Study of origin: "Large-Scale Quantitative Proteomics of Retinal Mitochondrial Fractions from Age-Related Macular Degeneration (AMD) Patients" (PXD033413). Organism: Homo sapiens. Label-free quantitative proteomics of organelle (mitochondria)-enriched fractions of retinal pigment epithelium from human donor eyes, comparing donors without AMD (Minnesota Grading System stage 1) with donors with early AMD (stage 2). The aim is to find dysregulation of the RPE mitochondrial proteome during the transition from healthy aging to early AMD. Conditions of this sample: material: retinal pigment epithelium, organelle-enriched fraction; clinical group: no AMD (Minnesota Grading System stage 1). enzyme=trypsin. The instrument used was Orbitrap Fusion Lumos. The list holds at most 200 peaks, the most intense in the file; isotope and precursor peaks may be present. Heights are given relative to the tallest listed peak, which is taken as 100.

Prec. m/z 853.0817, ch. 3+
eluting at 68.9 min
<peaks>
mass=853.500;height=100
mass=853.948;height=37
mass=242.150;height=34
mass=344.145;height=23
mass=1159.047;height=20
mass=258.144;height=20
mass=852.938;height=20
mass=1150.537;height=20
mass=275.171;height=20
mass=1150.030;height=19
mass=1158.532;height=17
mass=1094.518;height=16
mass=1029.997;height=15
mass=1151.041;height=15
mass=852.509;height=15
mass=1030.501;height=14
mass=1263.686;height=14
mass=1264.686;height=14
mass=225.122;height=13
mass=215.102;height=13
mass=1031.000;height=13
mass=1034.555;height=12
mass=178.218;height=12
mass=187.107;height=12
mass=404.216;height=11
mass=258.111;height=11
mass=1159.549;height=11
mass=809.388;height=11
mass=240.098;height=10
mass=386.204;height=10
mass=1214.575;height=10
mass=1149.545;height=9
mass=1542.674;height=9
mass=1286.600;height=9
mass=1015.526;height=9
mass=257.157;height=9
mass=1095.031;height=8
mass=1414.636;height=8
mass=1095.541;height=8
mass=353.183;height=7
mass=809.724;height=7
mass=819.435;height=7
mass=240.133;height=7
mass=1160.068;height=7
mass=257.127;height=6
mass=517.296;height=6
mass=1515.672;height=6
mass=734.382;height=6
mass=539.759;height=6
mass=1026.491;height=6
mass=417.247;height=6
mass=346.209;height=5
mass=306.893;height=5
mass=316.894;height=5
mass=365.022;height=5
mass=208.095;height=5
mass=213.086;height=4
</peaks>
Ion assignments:
275.171	y2
404.216	y3
517.296	y4
1015.526	y8
1029.997	y17^2
1094.518	y18^2
1158.532	y19^2
242.150	b2
258.144	y2-NH3
386.204	y3-H2O
1149.545	y19-H2O^2
1150.030	y19-NH3^2
225.122	b2-NH3
353.183	b3-NH3
1030.501	y17^2 M+1
1031.000	y17^2 M+2
1150.537	y19-NH3^2 M+1
1151.041	y19-NH3^2 M+2
Interpretation: LQQEGSENERIEELQEQLEQK
ID confidence: high
Formula: C105H173N31O43
Calculated monoisotopic mass: 2556.2304 Da
Mass error: -2.8 ppm
Explained intensity: 36%
Bonds covered: 7 of 20
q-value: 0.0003
From protein: Protein Hook homolog 1 (HOOK1, Q9UJC3)
Residues: 479-499
Taxon: Homo sapiens
Observed mass: 2556.223 Da